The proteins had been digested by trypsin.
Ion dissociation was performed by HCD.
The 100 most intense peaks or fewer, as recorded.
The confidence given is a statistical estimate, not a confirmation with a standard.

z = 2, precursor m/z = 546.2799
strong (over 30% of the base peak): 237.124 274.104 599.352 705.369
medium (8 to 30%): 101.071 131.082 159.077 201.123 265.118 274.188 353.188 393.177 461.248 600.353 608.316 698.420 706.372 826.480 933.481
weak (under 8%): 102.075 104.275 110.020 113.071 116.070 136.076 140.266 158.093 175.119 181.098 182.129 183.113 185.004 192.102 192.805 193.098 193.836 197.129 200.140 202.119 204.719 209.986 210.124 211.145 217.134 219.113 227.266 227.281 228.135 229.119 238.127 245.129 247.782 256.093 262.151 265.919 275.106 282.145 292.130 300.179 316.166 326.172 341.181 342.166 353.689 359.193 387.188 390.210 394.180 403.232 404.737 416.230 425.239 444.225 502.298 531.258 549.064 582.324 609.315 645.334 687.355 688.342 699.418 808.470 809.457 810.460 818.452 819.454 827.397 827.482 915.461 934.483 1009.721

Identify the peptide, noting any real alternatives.
1. SADLPFAQSR, confident, 99%

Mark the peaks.
705.369 [y6], 274.104 [b3], 159.077 [b2], 131.082 [a2], 101.071 [immonium Q], 353.188 [y6^2], 608.316 [y5], 706.372 [y6 M+1], 933.481 [y8], 201.123 [internal DL-28], 461.248 [y4], 175.119 [y1], 818.452 [y7], 688.342 [y6-17], 217.134 [internal PF-28], 245.129 [internal PF], 359.193 [a4], 326.172 [internal DLP], 262.151 [y2], 316.166 [internal PFA], 353.689 [y6^2 M+1], 687.355 [y6-18], 934.483 [y8 M+1], 275.106 [b3 M+1], 444.225 [y4-17], 158.093 [y1-17], 229.119 [internal DL], 390.210 [y3], 609.315 [y5 M+1], 256.093 [b3-18], 915.461 [y8-18], 819.454 [y7 M+1], 387.188 [b4], 219.113 [internal FA], 211.145 [internal LP], 531.258 [internal PFAQS], 102.075 [immonium Q M+1]

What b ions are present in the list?
b2, b3 and b4.

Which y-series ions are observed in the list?
y1, y2, y3, y4, y5, y6, y7 and y8.